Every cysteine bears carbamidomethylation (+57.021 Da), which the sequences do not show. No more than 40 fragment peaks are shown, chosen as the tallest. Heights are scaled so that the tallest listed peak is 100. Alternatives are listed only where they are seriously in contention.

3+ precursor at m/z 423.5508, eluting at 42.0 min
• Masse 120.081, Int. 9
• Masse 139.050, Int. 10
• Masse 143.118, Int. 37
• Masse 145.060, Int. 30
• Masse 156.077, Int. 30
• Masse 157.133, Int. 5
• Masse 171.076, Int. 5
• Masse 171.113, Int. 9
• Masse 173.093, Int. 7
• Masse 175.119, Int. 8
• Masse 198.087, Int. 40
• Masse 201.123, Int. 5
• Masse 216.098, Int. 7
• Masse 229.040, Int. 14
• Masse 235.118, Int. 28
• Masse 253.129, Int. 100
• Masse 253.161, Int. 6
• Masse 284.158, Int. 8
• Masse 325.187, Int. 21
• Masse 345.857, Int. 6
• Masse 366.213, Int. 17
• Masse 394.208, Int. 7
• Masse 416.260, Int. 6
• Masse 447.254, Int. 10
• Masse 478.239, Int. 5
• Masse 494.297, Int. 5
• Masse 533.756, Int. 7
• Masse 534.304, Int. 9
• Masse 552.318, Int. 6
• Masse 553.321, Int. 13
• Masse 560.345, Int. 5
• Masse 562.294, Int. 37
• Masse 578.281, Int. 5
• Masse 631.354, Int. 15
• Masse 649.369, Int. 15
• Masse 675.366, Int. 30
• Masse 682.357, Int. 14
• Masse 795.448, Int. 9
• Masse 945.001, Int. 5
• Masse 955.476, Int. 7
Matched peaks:
* 157.13 = a2
* 175.12 = y1
* 416.26 = y3
* 478.24 = y7^2
* 533.76 = y8-H2O^2
* 553.32 = y4
* 578.28 = y9^2
* 682.36 = y5
* 795.45 = y6
* 955.48 = y7
Leading candidate: LAECLEHLQR
Confidence: 0.90
Precursor mass error: -2.9 ppm | Matched intensity: 13% | Species: Homo sapiens | Observed mass: 1267.631 Da | Order not fixed by the main ion series: A2-E3, L8-Q9

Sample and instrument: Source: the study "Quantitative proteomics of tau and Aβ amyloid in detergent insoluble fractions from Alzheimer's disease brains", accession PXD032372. The sample was sourced from Homo sapiens. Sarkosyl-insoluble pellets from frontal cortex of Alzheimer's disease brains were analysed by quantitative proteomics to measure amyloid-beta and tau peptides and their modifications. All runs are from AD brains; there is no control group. Recorded for this sample: material: frontal cortex; clinical group: Alzheimer's disease. The proteins had been digested by trypsin. Spectra from Orbitrap Eclipse, fragmentation method HCD.